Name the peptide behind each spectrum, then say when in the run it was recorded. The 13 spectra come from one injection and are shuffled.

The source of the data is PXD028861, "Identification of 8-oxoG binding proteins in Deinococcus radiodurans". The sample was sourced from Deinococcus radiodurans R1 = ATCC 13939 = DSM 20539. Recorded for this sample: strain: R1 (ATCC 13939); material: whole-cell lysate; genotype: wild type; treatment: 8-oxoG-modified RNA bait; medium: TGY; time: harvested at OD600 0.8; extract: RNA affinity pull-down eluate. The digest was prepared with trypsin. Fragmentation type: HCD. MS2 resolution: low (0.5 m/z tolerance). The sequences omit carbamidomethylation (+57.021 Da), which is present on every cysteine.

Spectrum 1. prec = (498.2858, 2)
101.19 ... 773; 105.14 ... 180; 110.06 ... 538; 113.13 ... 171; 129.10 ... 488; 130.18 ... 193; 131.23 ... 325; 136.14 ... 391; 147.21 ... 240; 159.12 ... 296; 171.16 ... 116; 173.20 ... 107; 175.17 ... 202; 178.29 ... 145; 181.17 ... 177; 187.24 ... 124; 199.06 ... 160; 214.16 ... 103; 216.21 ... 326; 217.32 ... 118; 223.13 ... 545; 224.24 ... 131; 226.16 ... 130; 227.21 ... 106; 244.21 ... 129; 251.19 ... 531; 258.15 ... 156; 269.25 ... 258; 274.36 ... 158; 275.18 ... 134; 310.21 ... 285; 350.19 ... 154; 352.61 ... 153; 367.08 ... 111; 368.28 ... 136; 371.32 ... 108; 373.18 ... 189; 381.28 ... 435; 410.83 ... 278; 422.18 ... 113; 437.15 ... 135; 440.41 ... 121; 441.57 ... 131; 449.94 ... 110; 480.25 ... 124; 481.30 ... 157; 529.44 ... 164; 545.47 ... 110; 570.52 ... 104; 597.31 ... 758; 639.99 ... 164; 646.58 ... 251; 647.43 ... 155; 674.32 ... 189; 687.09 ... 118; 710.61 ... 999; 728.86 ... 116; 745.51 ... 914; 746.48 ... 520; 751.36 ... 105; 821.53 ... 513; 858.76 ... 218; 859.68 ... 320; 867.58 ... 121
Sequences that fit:
  HLVSGVEVR: 95%
Fragment ions:
175.17  y1+ +R
274.36  y2+ +V
745.51  y7+
251.19  b2+ +HL
350.19  b3+ +V
821.53  b8+
223.13  a2+
746.48  y7+ iso1
Eluted at 32.4 min

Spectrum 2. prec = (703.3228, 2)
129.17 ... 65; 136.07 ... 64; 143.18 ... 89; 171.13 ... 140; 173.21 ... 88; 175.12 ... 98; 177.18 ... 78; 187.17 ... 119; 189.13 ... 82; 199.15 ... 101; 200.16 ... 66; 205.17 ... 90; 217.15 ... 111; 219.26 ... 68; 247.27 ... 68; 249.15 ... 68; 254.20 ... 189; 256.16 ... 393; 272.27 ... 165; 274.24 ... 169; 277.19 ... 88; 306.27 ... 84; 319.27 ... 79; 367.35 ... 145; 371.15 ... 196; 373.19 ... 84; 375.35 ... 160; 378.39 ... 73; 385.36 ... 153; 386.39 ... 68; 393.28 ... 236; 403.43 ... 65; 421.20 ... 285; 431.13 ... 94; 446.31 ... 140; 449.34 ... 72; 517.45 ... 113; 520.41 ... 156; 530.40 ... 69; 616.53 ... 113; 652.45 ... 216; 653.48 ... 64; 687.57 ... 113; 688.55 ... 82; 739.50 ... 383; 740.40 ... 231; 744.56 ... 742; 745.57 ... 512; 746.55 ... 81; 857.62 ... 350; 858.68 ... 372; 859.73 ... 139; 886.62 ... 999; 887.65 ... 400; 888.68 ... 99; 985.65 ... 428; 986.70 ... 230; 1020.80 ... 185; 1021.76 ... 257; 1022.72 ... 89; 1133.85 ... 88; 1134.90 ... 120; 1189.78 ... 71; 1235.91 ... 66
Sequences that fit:
  DTGFVFSGFEGSR: 99%
Fragment ions:
175.12  y1+ +R
319.27  y3+ +GS
652.45  y6+ +GFE
739.50  y7+ +S
886.62  y8+ +F
985.65  y9+ +V
1189.78  y11+ +GF
217.15  b2+ +DT
274.24  b3+ +G
421.20  b4+ +F
520.41  b5+ +V
199.15  b2-H2O+
256.16  b3-H2O+
403.43  b4-H2O+
189.13  a2+
393.28  a4+
653.48  y6+ iso1
740.40  y7+ iso1
887.65  y8+ iso1
986.70  y9+ iso1
Eluted at 89.1 min

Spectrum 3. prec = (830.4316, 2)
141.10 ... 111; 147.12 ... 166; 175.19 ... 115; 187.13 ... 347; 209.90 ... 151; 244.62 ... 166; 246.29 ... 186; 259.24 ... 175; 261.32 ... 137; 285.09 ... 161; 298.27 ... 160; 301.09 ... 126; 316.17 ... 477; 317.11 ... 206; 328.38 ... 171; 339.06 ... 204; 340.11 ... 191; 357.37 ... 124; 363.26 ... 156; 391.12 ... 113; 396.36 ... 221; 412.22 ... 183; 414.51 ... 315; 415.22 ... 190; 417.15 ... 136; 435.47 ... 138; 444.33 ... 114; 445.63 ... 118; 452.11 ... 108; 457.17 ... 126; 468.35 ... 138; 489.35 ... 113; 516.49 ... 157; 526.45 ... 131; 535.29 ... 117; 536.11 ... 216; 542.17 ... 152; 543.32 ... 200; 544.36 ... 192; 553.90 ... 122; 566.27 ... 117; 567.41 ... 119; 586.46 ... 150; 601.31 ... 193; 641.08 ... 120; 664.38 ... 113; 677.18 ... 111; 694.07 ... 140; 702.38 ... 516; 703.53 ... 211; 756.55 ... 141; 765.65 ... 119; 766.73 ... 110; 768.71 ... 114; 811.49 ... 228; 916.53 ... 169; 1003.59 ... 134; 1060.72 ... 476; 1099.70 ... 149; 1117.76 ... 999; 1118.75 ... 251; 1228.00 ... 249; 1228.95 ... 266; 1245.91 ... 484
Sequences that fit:
  GEEVQGGSTLTNQLVK: 99%
Fragment ions:
147.12  y1+ +K
246.29  y2+ +V
601.31  y5+ +NQL
702.38  y6+ +T
916.53  y8+ +TL
1003.59  y9+ +S
1060.72  y10+ +G
1117.76  y11+ +G
1245.91  y12+ +Q
187.13  b2+ +GE
316.17  b3+ +E
415.22  b4+ +V
543.32  b5+ +Q
1099.70  y11-H2O+
298.27  b3-H2O+
703.53  y6+ iso1
1118.75  y11+ iso1
Eluted at 56.8 min

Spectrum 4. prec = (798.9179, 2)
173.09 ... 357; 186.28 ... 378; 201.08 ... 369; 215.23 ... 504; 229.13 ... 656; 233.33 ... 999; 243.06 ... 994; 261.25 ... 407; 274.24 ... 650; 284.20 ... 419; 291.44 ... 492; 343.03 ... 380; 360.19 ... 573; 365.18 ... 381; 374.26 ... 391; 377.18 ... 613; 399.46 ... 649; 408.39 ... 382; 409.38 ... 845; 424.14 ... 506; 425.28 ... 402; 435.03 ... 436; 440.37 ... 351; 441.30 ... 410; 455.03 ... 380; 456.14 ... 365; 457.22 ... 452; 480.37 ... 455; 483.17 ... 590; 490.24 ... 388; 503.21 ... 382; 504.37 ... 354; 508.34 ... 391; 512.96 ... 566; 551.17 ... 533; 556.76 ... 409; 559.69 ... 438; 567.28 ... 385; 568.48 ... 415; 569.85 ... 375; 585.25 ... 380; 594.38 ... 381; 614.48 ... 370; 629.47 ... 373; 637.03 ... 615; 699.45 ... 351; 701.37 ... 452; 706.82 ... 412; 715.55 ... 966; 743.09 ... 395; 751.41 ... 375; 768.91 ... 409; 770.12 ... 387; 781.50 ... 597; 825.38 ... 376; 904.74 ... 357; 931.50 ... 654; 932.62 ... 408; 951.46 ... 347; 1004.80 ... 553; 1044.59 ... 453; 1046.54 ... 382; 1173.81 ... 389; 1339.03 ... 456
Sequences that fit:
  M(+15.99)LYELTQLVTDVR: 98%
Fragment ions:
274.24  y2+ +VR
490.24  y4+ +TD
931.50  y8+
1044.59  y9+ +L
1173.81  y10+ +E
261.25  b2+ +M(+15.99)L
424.14  b3+ +Y
243.06  b2-H2O+
932.62  y8+ iso1
Eluted at 98.4 min

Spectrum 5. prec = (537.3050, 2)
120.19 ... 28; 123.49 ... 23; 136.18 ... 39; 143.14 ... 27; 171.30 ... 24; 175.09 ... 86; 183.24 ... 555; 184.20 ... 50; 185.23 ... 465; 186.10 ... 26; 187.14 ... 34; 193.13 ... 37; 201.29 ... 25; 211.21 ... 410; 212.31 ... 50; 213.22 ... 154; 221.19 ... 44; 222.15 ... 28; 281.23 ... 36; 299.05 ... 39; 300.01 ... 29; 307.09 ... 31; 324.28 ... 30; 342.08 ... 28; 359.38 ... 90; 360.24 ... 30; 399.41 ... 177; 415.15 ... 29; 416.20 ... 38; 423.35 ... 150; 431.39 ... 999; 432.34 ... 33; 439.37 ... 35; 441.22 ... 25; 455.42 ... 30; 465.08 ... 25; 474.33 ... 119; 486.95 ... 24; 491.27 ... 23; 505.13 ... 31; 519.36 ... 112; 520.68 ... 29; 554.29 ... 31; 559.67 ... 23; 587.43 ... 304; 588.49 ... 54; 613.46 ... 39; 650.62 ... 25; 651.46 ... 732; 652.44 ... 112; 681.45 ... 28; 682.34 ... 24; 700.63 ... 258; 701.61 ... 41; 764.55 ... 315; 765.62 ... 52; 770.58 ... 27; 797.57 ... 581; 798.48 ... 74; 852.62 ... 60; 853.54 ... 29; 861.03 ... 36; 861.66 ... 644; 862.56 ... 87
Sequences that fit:
  VLPLIDTM(+15.99)R: 98%
Fragment ions:
175.09  y1+ +R
764.55  y6+
861.66  y7+ +P
431.39  y7++
213.22  b2+ +VL
185.23  a2+
423.35  y3+ or b4+
651.46  y5+ or b6+
765.62  y6+ iso1
862.56  y7+ iso1
Eluted at 61.4 min

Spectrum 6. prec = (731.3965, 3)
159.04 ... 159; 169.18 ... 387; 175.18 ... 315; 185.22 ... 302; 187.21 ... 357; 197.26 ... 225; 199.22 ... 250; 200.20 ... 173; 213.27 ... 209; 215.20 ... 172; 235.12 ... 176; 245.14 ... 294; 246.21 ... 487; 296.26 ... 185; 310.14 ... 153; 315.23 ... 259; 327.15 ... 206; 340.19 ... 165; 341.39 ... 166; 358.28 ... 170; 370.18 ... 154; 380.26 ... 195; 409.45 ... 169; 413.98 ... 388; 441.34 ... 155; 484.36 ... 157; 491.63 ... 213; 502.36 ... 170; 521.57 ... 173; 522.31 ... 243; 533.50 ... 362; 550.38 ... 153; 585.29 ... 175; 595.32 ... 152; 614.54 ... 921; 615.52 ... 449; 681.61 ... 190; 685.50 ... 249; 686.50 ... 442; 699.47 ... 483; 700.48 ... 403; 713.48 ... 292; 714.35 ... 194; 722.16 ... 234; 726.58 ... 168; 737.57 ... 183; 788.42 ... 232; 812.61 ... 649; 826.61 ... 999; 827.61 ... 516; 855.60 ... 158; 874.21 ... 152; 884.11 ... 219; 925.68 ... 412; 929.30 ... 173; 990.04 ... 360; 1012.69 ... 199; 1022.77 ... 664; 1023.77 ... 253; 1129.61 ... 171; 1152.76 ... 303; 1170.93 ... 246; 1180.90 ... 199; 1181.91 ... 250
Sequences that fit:
  HPYTEALLSASPVPDPTIKR: 99%
Fragment ions:
175.18  y1+ +R
614.54  y5+
826.61  y7+ +PD
413.98  y7++
925.68  y8+ +V
1022.77  y9+ +P
1180.90  y11+ +AS
235.12  b2+ +HP
699.47  b6+
812.61  b7+ +L
1012.69  b9+ +LS
380.26  b3-H2O+
533.50  b10-H2O++
615.52  y5+ iso1
827.61  y7+ iso1
1023.77  y9+ iso1
Eluted at 68.7 min

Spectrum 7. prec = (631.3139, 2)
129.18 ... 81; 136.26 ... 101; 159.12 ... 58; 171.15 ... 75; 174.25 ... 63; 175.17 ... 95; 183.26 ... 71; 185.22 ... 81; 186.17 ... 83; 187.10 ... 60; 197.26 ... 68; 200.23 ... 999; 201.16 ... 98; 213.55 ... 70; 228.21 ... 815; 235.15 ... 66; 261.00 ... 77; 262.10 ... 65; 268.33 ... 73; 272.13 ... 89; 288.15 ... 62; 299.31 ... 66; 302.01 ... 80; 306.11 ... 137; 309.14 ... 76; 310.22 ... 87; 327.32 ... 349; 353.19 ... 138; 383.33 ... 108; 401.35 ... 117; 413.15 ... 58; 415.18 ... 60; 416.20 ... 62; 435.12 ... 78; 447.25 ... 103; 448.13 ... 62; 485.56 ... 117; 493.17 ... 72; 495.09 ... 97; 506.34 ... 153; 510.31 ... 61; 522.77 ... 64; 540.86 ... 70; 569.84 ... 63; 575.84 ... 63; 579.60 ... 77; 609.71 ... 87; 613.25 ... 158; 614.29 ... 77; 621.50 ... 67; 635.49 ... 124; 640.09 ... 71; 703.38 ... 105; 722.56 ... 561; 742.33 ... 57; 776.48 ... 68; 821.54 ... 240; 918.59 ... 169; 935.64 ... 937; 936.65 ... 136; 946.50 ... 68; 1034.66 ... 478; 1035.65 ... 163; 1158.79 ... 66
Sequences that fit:
  NLVNVSEAEMR: 99%
Fragment ions:
175.17  y1+ +R
306.11  y2+ +M
506.34  y4+ +AE
635.49  y5+ +E
722.56  y6+ +S
821.54  y7+ +V
935.64  y8+ +N
1034.66  y9+ +V
228.21  b2+ +NL
327.32  b3+ +V
288.15  y2-H2O+
918.59  y8-NH3+
310.22  b3-NH3+
200.23  a2+
299.31  a3+
936.65  y8+ iso1
1035.65  y9+ iso1
Eluted at 59.0 min

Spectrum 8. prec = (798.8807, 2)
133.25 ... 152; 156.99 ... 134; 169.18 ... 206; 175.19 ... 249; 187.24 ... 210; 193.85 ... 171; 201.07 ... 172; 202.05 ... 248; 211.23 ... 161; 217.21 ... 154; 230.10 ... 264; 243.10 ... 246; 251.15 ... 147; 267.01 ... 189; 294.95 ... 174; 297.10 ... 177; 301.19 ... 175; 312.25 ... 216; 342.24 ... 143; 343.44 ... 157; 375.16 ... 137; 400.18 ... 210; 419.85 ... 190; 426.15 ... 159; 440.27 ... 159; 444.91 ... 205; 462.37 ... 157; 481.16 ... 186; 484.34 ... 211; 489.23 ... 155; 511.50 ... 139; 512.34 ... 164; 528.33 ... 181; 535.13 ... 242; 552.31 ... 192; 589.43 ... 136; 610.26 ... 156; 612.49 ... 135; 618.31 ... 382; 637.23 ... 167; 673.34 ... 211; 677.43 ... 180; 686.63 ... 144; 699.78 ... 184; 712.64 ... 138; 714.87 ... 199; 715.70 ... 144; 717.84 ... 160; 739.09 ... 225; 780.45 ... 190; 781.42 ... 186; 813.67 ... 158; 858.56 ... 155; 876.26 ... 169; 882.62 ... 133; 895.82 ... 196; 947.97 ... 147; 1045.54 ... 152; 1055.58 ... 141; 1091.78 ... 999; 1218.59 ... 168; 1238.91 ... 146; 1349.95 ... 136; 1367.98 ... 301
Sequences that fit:
  QTEFPVEVDVYDR: 95%
Fragment ions:
175.19  y1+ +R
552.31  y4+ +VYD
1091.78  y9+
1238.91  y10+ +F
1367.98  y11+ +E
230.10  b2+ +QT
1045.54  b9+
342.24  b3-NH3+
Eluted at 79.3 min

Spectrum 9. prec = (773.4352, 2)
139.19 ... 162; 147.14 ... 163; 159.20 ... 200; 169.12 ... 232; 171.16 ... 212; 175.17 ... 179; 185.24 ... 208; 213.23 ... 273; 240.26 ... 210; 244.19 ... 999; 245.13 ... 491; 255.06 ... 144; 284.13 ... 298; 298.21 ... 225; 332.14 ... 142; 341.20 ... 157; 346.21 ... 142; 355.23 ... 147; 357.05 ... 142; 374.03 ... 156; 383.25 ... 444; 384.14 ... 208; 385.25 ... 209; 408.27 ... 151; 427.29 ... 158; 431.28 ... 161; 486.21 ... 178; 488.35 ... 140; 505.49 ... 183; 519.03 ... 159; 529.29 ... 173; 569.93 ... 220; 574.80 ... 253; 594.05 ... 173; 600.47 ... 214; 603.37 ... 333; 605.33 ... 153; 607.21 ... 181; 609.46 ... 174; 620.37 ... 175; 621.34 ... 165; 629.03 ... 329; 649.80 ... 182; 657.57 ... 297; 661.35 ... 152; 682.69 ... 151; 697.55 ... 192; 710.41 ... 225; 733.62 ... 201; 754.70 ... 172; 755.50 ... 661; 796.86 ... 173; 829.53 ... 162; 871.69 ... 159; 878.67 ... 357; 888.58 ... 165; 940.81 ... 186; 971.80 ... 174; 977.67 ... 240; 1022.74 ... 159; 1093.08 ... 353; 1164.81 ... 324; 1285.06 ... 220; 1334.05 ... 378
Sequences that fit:
  IVAVADVYDALIQR: 99%
Fragment ions:
175.17  y1+ +R
529.29  y4+ +LIQ
600.47  y5+ +A
878.67  y7+ +YD
977.67  y8+ +V
1334.05  y12+
213.23  b2+ +IV
284.13  b3+ +A
383.25  b4+ +V
697.55  y6-H2O+
185.24  a2+
355.23  a4+
Eluted at 104.6 min

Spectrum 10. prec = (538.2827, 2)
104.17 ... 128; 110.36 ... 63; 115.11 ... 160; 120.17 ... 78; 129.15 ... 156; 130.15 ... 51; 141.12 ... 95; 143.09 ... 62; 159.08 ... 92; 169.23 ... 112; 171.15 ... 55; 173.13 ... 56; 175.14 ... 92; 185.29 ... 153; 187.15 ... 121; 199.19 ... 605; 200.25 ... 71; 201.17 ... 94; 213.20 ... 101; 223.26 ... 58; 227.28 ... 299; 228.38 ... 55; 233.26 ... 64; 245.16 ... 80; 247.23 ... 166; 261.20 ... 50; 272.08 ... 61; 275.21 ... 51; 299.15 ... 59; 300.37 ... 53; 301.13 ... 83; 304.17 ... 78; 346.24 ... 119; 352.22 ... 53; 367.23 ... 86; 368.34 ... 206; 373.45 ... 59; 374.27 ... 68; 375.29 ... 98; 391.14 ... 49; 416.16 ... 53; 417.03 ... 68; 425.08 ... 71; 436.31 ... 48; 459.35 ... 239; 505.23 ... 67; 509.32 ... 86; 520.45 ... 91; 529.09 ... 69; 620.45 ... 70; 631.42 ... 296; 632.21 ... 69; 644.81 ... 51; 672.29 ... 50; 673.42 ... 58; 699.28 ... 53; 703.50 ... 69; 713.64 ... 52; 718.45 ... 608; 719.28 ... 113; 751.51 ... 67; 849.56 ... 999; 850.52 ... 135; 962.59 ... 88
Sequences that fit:
  LLMSGDLGNR: 99%
Fragment ions:
175.14  y1+ +R
346.24  y3+ +GN
459.35  y4+ +L
631.42  y6+ +GD
718.45  y7+ +S
849.56  y8+ +M
962.59  y9+ +L
227.28  b2+ +LL
199.19  a2+
104.17  Imm-M
719.28  y7+ iso1
850.52  y8+ iso1
Eluted at 54.7 min

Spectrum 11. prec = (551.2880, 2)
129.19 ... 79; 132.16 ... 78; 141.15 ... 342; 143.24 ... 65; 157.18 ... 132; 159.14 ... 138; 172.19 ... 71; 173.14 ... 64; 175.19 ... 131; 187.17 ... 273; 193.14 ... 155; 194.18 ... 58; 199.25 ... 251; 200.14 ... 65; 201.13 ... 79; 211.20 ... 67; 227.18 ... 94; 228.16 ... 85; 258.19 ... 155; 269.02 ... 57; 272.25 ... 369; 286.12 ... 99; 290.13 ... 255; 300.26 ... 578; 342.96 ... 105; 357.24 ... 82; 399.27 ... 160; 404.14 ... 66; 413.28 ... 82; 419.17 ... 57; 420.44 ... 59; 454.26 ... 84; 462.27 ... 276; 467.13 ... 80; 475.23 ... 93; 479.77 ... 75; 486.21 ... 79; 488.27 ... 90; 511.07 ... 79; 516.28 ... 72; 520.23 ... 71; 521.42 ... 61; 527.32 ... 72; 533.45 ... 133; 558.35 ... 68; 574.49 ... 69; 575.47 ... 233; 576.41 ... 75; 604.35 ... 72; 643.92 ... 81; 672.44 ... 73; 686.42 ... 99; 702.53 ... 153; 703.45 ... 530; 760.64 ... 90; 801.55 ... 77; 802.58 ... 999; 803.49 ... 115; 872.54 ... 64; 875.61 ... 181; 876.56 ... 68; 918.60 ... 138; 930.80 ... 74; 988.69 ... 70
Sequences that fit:
  LWVQLGDDR: 99%
Fragment ions:
175.19  y1+ +R
290.13  y2+ +D
462.27  y4+ +GD
575.47  y5+ +L
703.45  y6+ +Q
802.58  y7+ +V
988.69  y8+ +W
300.26  b2+ +LW
399.27  b3+ +V
527.32  b4+ +Q
157.18  y1-H2O+
558.35  y5-NH3+
686.42  y6-NH3+
272.25  a2+
159.14  Imm-W
576.41  y5+ iso1
803.49  y7+ iso1
Eluted at 70.3 min

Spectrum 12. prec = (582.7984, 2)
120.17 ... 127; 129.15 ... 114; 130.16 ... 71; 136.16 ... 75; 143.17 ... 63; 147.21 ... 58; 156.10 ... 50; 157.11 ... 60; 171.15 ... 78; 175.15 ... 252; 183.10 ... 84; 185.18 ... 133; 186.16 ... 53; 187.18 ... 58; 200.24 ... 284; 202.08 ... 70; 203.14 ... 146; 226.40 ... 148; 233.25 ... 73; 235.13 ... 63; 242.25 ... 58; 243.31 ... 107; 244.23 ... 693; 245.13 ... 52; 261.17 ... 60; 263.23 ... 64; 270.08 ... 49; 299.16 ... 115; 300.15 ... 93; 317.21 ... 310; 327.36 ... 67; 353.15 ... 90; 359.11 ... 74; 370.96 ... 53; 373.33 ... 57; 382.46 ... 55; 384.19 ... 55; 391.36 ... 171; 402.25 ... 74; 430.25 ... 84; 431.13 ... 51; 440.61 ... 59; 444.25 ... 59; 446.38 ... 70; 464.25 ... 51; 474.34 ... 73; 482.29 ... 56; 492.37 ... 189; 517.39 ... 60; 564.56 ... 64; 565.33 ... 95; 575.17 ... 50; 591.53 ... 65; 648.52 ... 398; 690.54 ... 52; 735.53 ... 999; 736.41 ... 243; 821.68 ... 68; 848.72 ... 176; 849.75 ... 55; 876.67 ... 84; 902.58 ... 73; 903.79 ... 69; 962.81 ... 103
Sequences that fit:
  DSNLSGVTFPK: 99%
Fragment ions:
147.21  y1+ +K
244.23  y2+ +P
391.36  y3+ +F
492.37  y4+ +T
591.53  y5+ +V
648.52  y6+ +G
735.53  y7+ +S
848.72  y8+ +L
962.81  y9+ +N
203.14  b2+ +DS
317.21  b3+ +N
430.25  b4+ +L
517.39  b5+ +S
129.15  y1-H2O+
373.33  y3-H2O+
474.34  y4-H2O+
185.18  b2-H2O+
299.16  b3-H2O+
175.15  a2+
402.25  a4+
120.17  Imm-F
736.41  y7+ iso1
849.75  y8+ iso1
Eluted at 61.9 min

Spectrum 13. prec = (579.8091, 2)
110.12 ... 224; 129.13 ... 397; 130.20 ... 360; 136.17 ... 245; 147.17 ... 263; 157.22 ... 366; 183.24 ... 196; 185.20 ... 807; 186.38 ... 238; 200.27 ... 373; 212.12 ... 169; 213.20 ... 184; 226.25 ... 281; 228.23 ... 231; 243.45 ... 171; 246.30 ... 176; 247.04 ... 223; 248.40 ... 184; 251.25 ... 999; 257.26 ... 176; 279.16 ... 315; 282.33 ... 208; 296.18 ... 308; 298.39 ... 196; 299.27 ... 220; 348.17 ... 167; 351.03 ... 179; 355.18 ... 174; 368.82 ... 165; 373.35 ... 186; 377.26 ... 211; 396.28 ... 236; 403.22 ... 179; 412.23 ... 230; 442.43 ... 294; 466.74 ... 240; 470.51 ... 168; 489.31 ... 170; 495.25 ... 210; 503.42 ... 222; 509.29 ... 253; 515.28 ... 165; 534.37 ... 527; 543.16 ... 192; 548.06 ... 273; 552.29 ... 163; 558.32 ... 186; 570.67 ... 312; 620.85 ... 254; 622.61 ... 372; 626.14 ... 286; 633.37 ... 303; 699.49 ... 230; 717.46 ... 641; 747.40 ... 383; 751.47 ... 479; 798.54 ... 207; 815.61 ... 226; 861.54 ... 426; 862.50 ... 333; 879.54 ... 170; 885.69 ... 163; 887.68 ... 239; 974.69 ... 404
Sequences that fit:
  IALNNVSGGEGK: 99%
Fragment ions:
147.17  y1+ +K
534.37  y6+
633.37  y7+ +V
747.40  y8+ +N
861.54  y9+ +N
974.69  y10+ +L
185.20  b2+ +IA
298.39  b3+ +L
412.23  b4+ +N
129.13  y1-H2O+
509.29  b5-NH3+
751.47  b8-H2O+
157.22  a2+
798.54  a9+
570.67  precursor-H2O++
Eluted at 36.8 min